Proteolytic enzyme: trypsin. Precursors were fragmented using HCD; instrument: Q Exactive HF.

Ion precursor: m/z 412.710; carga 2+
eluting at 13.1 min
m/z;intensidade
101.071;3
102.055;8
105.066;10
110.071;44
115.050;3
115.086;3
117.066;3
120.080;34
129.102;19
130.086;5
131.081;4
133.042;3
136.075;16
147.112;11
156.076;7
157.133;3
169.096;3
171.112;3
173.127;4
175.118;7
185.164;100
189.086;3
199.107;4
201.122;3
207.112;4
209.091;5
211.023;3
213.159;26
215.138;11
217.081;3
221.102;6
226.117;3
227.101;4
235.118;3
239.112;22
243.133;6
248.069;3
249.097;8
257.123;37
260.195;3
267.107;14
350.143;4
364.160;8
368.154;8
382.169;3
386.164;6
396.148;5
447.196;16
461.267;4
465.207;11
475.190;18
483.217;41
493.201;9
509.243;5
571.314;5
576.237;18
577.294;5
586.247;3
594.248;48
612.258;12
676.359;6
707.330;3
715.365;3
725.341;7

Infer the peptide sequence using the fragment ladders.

The precursor ion (m/z 412.710, charge 2+) has a neutral mass of 823.405 Da.

We read the y series from the C-terminus, starting from water plus a proton (19.018):
y2 257.123: +238.105 = a gap, perhaps H + T
y3 386.164: +129.041 = E
y4 483.217: +97.053 = P
y5 612.258: +129.041 = E
y6 725.341: +113.083 = L/I
Whole peptide (MH+) minus the last y ion: 99.07 = V

Together the steps give VLEPE{238.105}, with each open stretch written as its mass. Any L could be I.

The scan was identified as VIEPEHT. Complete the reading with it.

HT accounts for the 238.105 gap (calc. 238.107).
Total: 823.408 Da calculated, 823.405 Da from the precursor.

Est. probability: 99%
Fragment matches:
- 185.164: a2
- 594.248: y5-H2O
- 110.071: immonium H
- 483.217: y4
- 257.123: y2
- 213.159: b2
- 239.112: y2-H2O
- 267.107: internal EH
- 612.258: y5
- 465.207: y4-H2O
- 215.138: internal IE-CO
- 493.201: internal EPEH
- 102.055: y1-H2O
- 364.160: internal PEH
- 249.097: internal EH-H2O
- 368.154: y3-H2O
- 725.341: y6
- 243.133: internal IE
- 386.164: y3
- 209.091: internal EP-H2O
- 199.107: internal EP-CO
- 227.101: internal EP
- 707.330: y6-H2O